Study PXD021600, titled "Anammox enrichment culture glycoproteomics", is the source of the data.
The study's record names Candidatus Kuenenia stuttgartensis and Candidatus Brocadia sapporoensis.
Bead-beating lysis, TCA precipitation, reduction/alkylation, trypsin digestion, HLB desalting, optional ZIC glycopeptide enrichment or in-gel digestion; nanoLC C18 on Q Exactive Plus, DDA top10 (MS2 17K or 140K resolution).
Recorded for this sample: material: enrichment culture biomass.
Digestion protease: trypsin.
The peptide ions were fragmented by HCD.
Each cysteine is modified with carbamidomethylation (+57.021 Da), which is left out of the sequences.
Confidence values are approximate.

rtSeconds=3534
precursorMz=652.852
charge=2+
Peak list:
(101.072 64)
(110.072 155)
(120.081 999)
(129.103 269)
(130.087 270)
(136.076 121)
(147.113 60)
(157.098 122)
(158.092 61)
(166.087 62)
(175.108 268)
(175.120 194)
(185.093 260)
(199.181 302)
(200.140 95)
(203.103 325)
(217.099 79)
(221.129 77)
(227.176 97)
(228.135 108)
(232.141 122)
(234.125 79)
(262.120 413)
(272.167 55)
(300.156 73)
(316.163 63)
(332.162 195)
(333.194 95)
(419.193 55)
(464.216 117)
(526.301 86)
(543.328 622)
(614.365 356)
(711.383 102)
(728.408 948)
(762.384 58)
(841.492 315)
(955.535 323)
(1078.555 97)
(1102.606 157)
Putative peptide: TTFNINAPITGR (0.99)
Formula: C57H93N17O18
Matched intensity: 75%
Cleavages seen: 8 of 11
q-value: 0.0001
Measured neutral mass: 1303.689 Da
Residues the ladder does not order: P8-T10
Fragment assignments: Imm-F 120.081; y_1-17 158.092; a_2 175.108; y_1 175.120; b_2-18 185.093; int NI-28 200.140; b_2 203.103; int NI 228.135; y_2 232.141; int FN-28 234.125; int FN 262.120; y_3-17 316.163; b_3-18 332.162; b_4 464.216; y_5-17 526.301; y_5 543.328; y_6 614.365; y_7-17 711.383; y_7 728.408; b_7 762.384; y_8 841.492; y_9 955.535; y_10 1102.606